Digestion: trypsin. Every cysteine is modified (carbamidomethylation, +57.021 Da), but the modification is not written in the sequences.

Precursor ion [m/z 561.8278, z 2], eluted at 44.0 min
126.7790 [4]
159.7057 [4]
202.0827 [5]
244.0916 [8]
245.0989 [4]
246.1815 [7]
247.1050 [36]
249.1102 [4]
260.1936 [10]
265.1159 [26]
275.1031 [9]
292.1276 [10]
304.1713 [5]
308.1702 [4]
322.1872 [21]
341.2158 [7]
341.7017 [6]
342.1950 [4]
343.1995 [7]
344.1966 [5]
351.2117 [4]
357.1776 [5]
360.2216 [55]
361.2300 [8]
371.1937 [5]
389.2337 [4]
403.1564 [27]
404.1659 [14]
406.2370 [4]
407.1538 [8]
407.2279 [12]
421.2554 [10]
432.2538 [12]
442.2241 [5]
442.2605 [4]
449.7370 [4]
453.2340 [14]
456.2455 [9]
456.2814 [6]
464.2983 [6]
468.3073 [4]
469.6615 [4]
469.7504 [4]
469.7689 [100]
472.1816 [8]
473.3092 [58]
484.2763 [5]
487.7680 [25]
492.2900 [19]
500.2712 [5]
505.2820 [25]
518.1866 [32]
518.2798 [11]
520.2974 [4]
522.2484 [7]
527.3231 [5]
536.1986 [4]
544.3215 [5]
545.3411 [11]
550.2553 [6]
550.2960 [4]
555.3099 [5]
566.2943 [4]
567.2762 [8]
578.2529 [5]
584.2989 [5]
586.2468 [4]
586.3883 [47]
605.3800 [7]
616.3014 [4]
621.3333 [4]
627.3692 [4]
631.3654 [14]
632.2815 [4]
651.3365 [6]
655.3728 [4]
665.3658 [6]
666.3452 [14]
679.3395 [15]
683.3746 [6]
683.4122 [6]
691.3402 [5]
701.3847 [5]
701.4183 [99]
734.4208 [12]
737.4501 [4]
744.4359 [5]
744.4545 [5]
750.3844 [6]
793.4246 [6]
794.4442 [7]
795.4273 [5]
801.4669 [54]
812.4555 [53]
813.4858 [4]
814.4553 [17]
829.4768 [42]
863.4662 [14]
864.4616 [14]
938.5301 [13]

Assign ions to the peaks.
- y2 +LK, 260.1936
- y3 +E, 389.2337
- y4 +E, 518.2798
- y5 +L, 631.3654
- y6 +L, 744.4545
- y7 +G, 801.4669
- y8 +H, 938.5301
- y8²⁺, 469.7689
- y9²⁺ +A, 505.2820
- b3 +LAH, 322.1872
- b5 +GL, 492.2900
- b6 +L, 605.3800
- b7 +E, 734.4208
- b8 +E, 863.4662
- y4-H2O, 500.2712
- b3-H2O, 304.1713
- a5, 464.2983
- internal HGL, 308.1702
- internal HGLL, 421.2554

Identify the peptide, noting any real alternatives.
LAHGLLEELK, probability 0.99
Likely also present: EYQDLLNVK (2+), giving y2 246.1815, y3 360.2216, y4 473.3092, b4 536.1986, y5 586.3883, y6 701.4183, y7 829.4768